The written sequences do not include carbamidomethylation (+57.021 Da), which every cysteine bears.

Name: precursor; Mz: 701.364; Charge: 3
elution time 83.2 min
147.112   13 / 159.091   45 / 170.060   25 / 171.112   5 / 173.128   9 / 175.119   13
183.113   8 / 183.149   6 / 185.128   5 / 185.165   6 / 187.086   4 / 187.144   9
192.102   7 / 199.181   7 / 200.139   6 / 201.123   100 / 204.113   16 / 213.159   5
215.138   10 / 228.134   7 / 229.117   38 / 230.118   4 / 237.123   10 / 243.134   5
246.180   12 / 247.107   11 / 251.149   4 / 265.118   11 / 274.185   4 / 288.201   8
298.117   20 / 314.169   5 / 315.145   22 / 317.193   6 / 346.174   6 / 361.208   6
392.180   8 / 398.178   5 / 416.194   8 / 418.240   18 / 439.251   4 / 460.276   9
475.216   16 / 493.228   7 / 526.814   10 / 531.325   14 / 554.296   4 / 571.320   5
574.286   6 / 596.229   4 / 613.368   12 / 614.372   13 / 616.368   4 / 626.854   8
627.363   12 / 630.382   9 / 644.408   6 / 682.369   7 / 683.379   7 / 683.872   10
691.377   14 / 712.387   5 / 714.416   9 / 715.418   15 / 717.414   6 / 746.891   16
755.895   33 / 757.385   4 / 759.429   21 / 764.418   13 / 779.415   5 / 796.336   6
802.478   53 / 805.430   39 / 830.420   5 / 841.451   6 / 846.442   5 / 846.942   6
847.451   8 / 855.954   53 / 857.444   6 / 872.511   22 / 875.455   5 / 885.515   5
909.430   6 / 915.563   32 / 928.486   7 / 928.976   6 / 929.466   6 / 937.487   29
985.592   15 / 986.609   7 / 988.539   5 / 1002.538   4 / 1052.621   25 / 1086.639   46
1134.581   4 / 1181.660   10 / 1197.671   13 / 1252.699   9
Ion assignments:
ion	m/z
y(1) +R	175.119
y(3) +AA	317.193
y(4) +T	418.240
y(5) +I	531.325
y(6) +L	644.408
y(8) +TG	802.478
y(9) +L	915.563
y(10) +H	1052.621
y(10)^2+	526.814
y(11) +E	1181.660
y(12) +A	1252.699
y(12)^2+	626.854
y(13)^2+ +E	691.377
y(14)^2+ +E	755.895
y(15)^2+ +V	805.430
y(16)^2+ +T	855.954
y(17)^2+ +Y	937.487
b(2) +DL	229.117
b(3) +Y	392.180
b(4) +T	493.228
b(17)^2+	928.976
y(13)-H2O^2+	682.369
y(14)-H2O^2+	746.891
y(16)-H2O^2+	846.942
y(17)-H2O^2+	928.486
b(4)-H2O	475.216
b(5)-H2O	574.286
a(2)	201.123
internal-GL	171.112
internal-LT-CO	187.144
internal-LT	215.138
internal-YT-CO	237.123
internal-YT-H2O	247.107
internal-HL	251.149
internal-YT	265.118
y(16)-H2O^2+ iso1	847.451
Possible peptides:
  DLYTVEEAEHLTGLITAAR (high)
Share of listed intensity explained: 52%
Observed mass: 2101.070 Da
Order taken from the database: D1-L2, T12-G13
Apparently also in the isolation window: WQTLIEAVVDVK (2+, m/z 700.89): y(1) 147.112, y(2) 246.180, b(2) 315.145, y(3) 361.208, b(3) 416.194, y(4) 460.276, y(6) 630.382, y(7) 759.429, y(8) 872.511, y(9) 985.592, y(10) 1086.639

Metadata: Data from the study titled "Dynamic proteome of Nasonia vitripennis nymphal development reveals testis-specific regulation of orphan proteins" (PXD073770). organism=Nasonia vitripennis. Protease used: trypsin. The peptides were measured on Q Exactive HF.